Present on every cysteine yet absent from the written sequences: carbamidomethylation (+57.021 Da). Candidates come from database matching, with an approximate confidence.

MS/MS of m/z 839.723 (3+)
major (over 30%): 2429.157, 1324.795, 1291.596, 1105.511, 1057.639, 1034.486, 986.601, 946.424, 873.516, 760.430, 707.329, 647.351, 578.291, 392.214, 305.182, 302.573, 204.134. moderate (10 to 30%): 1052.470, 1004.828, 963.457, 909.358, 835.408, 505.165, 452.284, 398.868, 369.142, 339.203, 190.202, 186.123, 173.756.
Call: GTSETFFDVIEWAAQQEWSTGK
Match probability: 90%
Modifications: none
Chemical formula: C114H161N27O38
Explained intensity: 48%
Protein: Xaa-Pro dipeptidyl-peptidase C-terminal domain-containing protein (ASPBRDRAFT_39116, A0A1L9UYB3)
Location: 125-146
Organism: Aspergillus brasiliensis
Ion assignments:
204.134,y2
305.182,y3
392.214,y4
578.291,y5
707.329,y6
835.408,y7
963.457,y8
1034.486,y9
1105.511,y10
1291.596,y11
186.123,y2-H2O
946.424,y8-NH3

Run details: Origin (species): Aspergillus brasiliensis CBS 101740. Recorded for this sample: strain: CBS 101740; material: conidia; treatment: untreated control; dose: 0 J/cm2. For digestion, trypsin was used. The instrument used was Q Exactive HF.